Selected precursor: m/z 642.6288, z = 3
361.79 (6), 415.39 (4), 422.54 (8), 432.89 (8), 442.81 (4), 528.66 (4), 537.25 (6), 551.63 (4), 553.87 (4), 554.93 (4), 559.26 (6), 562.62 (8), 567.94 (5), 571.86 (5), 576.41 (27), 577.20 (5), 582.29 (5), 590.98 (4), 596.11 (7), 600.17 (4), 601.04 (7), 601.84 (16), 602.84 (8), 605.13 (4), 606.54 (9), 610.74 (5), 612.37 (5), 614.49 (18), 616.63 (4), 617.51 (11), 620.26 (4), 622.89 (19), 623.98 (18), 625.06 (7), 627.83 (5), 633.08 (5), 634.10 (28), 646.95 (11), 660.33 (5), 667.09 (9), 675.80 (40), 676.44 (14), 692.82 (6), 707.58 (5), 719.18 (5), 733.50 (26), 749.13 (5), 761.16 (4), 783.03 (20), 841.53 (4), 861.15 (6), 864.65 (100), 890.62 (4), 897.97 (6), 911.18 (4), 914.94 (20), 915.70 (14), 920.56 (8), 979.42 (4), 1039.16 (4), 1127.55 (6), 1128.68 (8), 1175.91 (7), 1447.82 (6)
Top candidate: PTYVDPSKC[+71.0371]DGC[+71.0371]KGGEK
Match confidence: 0.99
PTMs: propionamide on C9 and propionamide on C12
Mass error: -0.7 ppm
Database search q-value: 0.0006
From protein: Adenylyl-sulfate reductase subunit beta (aprB, A0ABQ0E4E0)
Order not fixed by the main ion series: P6-C9, D10-E16
Peak labels:
  432.89 y8(2+)
  576.41 b5
  667.09 y12-H2O(2+)
  675.80 y12(2+)
  733.50 y13(2+)
  783.03 y14(2+)
  864.65 y15(2+)
  890.62 b16(2+)
  914.94 y16(2+)

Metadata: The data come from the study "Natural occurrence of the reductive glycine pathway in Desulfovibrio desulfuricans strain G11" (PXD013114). Species of origin: Desulfovibrio falkowii. Tests whether Desulfovibrio desulfuricans strain G11 fixes CO2 through the reductive glycine pathway. Label-free proteomes of cells grown autotrophically (H2/CO2/sulphate) were compared with cells grown heterotrophically with added acetate (acetate/H2/CO2/sulphate), in biological replicates; only two heterotrophic runs are in this set. Sample conditions: strain: G11 (DSM 7057); material: cells; medium: heterotrophic (acetate/H2/CO2/sulphate); time: late exponential phase. The peptides result from digestion with trypsin. Which instrument and fragmentation? LTQ Orbitrap and CID. Fragment masses are of low resolution, good to about 0.5 m/z.